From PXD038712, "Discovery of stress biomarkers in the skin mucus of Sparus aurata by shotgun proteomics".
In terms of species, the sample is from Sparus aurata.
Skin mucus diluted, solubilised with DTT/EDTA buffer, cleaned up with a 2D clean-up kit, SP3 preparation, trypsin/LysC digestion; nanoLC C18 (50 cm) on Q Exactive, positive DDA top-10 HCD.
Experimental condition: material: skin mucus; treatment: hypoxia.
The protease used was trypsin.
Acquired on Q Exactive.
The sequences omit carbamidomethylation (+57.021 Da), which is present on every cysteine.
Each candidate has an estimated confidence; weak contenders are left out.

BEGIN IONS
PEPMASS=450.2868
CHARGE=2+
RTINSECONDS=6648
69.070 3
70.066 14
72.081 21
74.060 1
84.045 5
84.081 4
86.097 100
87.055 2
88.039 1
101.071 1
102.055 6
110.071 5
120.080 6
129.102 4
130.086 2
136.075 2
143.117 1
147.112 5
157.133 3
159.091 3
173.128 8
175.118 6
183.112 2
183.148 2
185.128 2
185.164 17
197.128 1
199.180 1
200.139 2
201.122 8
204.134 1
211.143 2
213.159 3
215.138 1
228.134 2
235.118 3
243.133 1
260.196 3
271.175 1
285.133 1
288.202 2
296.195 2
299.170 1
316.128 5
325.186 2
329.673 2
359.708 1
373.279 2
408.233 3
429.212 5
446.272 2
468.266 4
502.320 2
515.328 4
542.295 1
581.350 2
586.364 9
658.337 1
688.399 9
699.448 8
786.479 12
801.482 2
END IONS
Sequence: ISLANLLR, probability 50%; else ISLANIIR, probability 50%
Precursor neutral mass: 898.559 Da
Fragment ions, taking the likeliest candidate:
ion	m/z
imm. L/I	86.10
y7	786.48
y5	586.36
a2	173.13
b2	201.12
y6	699.45
y1	175.12
y4	515.33
internal-LA-CO	157.13
internal-NL	228.13
b2-H2O	183.11
internal-LA	185.13
y2	288.20
imm. N	87.06
internal-NL-CO	200.14
b3-H2O	296.20
internal-LAN	299.17
y2-NH3	271.18